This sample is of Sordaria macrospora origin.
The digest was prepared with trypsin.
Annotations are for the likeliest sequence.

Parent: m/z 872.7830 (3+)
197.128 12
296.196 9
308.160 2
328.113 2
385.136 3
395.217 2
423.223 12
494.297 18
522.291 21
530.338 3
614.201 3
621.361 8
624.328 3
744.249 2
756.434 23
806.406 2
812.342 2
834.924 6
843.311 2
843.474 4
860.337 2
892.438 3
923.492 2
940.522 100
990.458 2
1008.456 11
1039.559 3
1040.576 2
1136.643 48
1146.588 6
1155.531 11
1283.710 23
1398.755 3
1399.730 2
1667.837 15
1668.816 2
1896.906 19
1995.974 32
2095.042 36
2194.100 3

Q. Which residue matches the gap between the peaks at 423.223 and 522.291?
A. The residue mass of valine (V) is 99.068, which matches the gap of 99.068.

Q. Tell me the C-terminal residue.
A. The residue is arginine (R).

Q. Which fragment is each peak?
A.
* 530.34 = y4
* 756.43 = y6
* 843.47 = y7
* 940.52 = y8
* 1136.64 = y10
* 1283.71 = y11
* 1667.84 = y15
* 1896.91 = y17
* 1995.97 = y18
* 2095.04 = y19
* 2194.10 = y20
* 423.22 = b4
* 522.29 = b5
* 621.36 = b6
* 923.49 = y8-17
* 308.16 = b3-18
* 494.30 = a5
* 197.13 = PV internal
* 296.20 = PVV internal
* 328.11 = PDD internal
* 385.14 = DGPD internal

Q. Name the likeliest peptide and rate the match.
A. [Gln->pyro-Glu]-QTLPVVVNDGPDDFPVPSPELNKR
Certainty: 0.99
Runners-up: nothing close